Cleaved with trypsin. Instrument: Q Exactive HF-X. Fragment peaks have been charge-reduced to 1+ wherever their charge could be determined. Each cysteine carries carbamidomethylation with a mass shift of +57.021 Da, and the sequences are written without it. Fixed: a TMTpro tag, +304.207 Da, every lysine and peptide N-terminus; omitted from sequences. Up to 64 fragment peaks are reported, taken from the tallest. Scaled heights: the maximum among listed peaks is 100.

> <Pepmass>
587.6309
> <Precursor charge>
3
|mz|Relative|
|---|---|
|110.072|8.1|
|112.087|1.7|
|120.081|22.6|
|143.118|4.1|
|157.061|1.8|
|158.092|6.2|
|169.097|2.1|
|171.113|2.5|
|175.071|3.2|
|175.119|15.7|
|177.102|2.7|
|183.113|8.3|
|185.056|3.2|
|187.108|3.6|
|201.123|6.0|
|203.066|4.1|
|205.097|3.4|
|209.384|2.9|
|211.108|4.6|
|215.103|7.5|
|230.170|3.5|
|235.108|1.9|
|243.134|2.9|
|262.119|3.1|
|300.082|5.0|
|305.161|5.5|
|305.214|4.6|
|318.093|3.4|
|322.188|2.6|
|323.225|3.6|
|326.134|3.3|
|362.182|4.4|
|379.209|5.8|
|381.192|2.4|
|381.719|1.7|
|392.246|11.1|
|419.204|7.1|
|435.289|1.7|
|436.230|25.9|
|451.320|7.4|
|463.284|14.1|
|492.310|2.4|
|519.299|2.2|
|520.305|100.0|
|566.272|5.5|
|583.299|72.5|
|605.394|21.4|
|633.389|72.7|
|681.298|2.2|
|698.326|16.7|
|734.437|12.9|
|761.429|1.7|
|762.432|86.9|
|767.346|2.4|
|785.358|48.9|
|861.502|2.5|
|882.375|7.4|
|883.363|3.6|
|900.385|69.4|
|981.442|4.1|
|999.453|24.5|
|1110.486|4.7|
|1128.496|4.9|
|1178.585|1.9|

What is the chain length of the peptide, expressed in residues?
Residues: 14.

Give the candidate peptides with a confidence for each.
SAGLEVDSDFGGFR
P(correct): 0.99
Close rivals: nothing close

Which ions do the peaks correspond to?
* 520.305 = b3
* 762.432 = b5
* 633.389 = b4
* 583.299 = y5
* 900.385 = y8
* 785.358 = y7
* 436.230 = y4
* 999.453 = y9
* 120.081 = imm(F)
* 605.394 = a4
* 698.326 = y6
* 175.119 = y1
* 463.284 = b2
* 734.437 = a5
* 392.246 = b1
* 215.103 = VD internal
* 882.375 = y8-H2O
* 419.204 = y4-NH3
* 158.092 = y1-NH3
* 379.209 = y3
* 305.161 = y2-NH3
* 566.272 = y5-NH3
* 300.082 = DSD-H2O internal
* 1128.496 = y10
* 1110.486 = y10-H2O
* 305.214 = tag ion
* 362.182 = y3-NH3
* 143.118 = GL-CO internal
* 203.066 = DS internal
* 981.442 = y9-H2O
* 187.108 = VD-CO internal
* 883.363 = y8-NH3
* 205.097 = FG internal
* 318.093 = DSD internal
* 175.071 = DS-CO internal
* 185.056 = DS-H2O internal
* 262.119 = FGG internal
* 243.134 = LE internal
* 177.102 = FG-CO internal
* 322.188 = y2
* 171.113 = GL internal
* 861.502 = b6
* 767.346 = y7-H2O
* 492.310 = a3
* 681.298 = y6-NH3
* 1178.585 = b9
* 112.087 = imm(R-NH3)
* 435.289 = a2